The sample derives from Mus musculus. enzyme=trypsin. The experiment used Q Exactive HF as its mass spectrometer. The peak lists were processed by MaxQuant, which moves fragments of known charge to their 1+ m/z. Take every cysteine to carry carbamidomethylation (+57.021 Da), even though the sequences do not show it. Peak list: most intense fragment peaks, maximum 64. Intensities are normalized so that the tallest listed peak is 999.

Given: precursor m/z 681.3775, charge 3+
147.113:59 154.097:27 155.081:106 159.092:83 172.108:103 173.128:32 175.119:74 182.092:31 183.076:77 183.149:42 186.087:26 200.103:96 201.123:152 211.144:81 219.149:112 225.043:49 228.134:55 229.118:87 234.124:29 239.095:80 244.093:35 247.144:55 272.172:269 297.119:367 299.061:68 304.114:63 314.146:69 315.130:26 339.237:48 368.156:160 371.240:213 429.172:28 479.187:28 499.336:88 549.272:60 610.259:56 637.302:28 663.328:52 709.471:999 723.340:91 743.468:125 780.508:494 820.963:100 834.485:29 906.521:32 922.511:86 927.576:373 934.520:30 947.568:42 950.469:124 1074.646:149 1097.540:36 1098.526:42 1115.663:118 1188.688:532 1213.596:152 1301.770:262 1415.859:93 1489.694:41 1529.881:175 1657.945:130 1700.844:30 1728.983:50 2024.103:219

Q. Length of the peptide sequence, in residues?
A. It contains 18 residues.

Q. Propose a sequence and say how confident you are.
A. QANAQDIINFFAPLKPVR, 0.99

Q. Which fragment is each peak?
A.
172.108	a2
175.119	y1
182.092	b2-H2O
183.076	b2-NH3
183.149	int(PL-CO)
186.087	int(AN)
200.103	b2
201.123	int(DI-CO)
211.144	int(PL)
228.134	int(IN)
229.118	int(DI)
244.093	int(QD)
297.119	b3-NH3
314.146	b3
315.130	int(AQD)
339.237	int(PLK)
368.156	b4-NH3
371.240	y3
429.172	int(NAQD)
499.336	y4
610.259	b6-H2O
709.471	y6
723.340	b7-H2O
780.508	y7
820.963	y14-NH3++
927.576	y8
950.469	b9-H2O
1074.646	y9
1097.540	b10-H2O
1098.526	b10-NH3
1188.688	y10
1301.770	y11
1529.881	y13
1657.945	y14
1728.983	y15

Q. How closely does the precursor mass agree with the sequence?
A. -0.1 ppm, based on a calculated m/z of 681.3776.

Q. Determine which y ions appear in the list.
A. y1, y3, y4, y6, y7, y8, y9, y10, y11, y13, y14 and y15.